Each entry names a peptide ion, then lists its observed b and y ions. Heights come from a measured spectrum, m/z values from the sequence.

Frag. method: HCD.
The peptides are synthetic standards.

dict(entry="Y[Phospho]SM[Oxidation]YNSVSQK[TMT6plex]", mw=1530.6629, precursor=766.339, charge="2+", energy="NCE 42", data={591.366: (100, "y3"), 376.276: (62, "y1"), 478.104: (41, "b3"), 777.467: (29, "y5"), 504.334: (28, "y2"), 891.510: (20, "y6"), 690.435: (18, "y4"), 331.069: (15, "b2"), 1054.573: (6, "y7")})

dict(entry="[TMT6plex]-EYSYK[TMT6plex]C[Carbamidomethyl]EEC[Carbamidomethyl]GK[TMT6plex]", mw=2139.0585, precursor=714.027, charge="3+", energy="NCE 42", data={359.213: (100, "b1"), 593.328: (33, "y3"), 433.297: (32, "y2"), 522.276: (29, "b2"), 609.308: (27, "b3"), 376.276: (23, "y1"), 1011.444: (19, "y6"), 722.370: (18, "y4"), 772.371: (11, "b4"), 851.413: (11, "y5"), 891.434: (9, "y10²⁺"), 565.318: (8, "b5²⁺"), 709.855: (7, "b7²⁺"), 684.854: (6, "y7²⁺"), 774.376: (6, "b8²⁺"), 809.902: (6, "y9²⁺"), 645.334: (5, "b6²⁺"), 766.386: (4, "y8²⁺"), 882.902: (2, "b10²⁺"), 1368.702: (1, "y7"), 1418.703: (1, "b7")})

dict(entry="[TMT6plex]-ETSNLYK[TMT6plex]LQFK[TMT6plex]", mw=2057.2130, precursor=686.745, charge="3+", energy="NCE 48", data={359.213: (100, "b1"), 661.335: (98, "b4"), 376.276: (64, "y1"), 774.419: (47, "b5"), 523.344: (42, "y2"), 460.260: (36, "b2"), 547.292: (34, "b3"), 651.403: (21, "y3"), 764.487: (20, "y4"), 937.483: (20, "b6"), 647.874: (9, "b7²⁺"), 704.416: (3, "b8²⁺"), 642.908: (2, "y6²⁺")})

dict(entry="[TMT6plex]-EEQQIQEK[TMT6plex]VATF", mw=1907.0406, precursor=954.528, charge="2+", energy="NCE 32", data={821.464: (100, "b10²⁺"), 785.946: (99, "b9²⁺"), 736.411: (91, "b8²⁺"), 871.988: (60, "b11²⁺"), 744.373: (38, "b4"), 857.457: (28, "b5"), 1051.599: (25, "y7"), 1114.558: (24, "b7"), 488.255: (23, "b2"), 794.497: (22, "y5"), 985.515: (22, "b6"), 616.314: (19, "b3"), 923.540: (18, "y6"), 359.213: (17, "b1"), 1164.683: (15, "y8"), 1420.800: (10, "y10"), 1549.842: (10, "y11"), 1292.741: (9, "y9"), 267.134: (2, "y2"), 1471.816: (1, "b8")})

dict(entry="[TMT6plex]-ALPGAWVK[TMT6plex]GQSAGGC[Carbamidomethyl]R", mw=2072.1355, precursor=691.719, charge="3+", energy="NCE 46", data={301.207: (100, "b1"), 414.291: (43, "b2"), 175.119: (25, "y1"), 639.403: (14, "b5"), 792.342: (14, "y8"), 568.366: (13, "b4"), 520.230: (6, "y5"), 607.262: (6, "y6"), 449.193: (5, "y4"), 825.482: (5, "b6"), 1149.600: (4, "y9"), 335.150: (3, "y2"), 830.433: (3, "y14²⁺"), 511.344: (2, "b3"), 575.303: (2, "y9²⁺"), 641.408: (2, "b8²⁺"), 717.877: (2, "y11²⁺"), 735.320: (2, "y7"), 924.550: (2, "b7"), 1248.668: (2, "y10"), 392.171: (1, "y3"), 753.396: (1, "y12²⁺"), 1562.806: (1, "y13")})

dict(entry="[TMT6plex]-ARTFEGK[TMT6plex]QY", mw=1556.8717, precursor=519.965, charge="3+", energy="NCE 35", data={724.419: (100, "y4"), 417.737: (76, "b5²⁺"), 229.158: (43, "b2²⁺"), 182.081: (39, "y1"), 853.462: (28, "y5"), 667.398: (25, "y3"), 624.877: (21, "b7²⁺"), 279.682: (19, "b3²⁺"), 891.489: (16, "b6"), 310.140: (15, "y2"), 446.248: (13, "b6²⁺"), 834.467: (13, "b5"), 1000.530: (13, "y6"), 301.207: (12, "b1"), 353.216: (12, "b4²⁺"), 1101.578: (9, "y7")})

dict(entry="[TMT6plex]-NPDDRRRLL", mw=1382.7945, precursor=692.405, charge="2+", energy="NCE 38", data={556.293: (100, "b3"), 344.213: (51, "b1"), 713.489: (46, "y5"), 626.857: (41, "b8²⁺"), 671.320: (40, "b4"), 401.287: (26, "y3"), 828.516: (20, "y6"), 557.388: (16, "y4"), 570.315: (14, "b7²⁺"), 357.248: (10, "y5²⁺"), 520.802: (6, "y8²⁺")})

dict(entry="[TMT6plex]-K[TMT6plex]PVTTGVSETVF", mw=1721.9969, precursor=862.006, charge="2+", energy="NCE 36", data={521.837: (100, "b6²⁺"), 679.408: (100, "b9²⁺"), 571.371: (99, "b7²⁺"), 614.887: (87, "b8²⁺"), 587.428: (64, "b1"), 729.932: (55, "b10²⁺"), 1042.666: (11, "b6"), 1141.734: (11, "b7"), 265.155: (10, "y2"), 783.549: (9, "b3"), 166.086: (7, "y1"), 884.597: (7, "b4"), 985.645: (6, "b5"), 1228.767: (5, "b8"), 1357.809: (5, "b9"), 779.466: (2, "b11²⁺"), 684.481: (1, "b2"), 1458.857: (1, "b10")})

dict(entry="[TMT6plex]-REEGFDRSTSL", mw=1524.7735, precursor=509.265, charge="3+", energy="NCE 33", data={132.102: (100, "y1"), 482.240: (66, "b6²⁺"), 219.134: (39, "y2"), 322.682: (39, "b3²⁺"), 563.315: (28, "y5"), 678.342: (24, "y6"), 882.432: (23, "y8"), 697.847: (17, "b10²⁺"), 258.161: (12, "b2²⁺"), 351.193: (11, "b4²⁺"), 424.727: (8, "b5²⁺"), 825.410: (8, "y7"), 193.639: (7, "b1²⁺"), 560.291: (7, "b7²⁺")})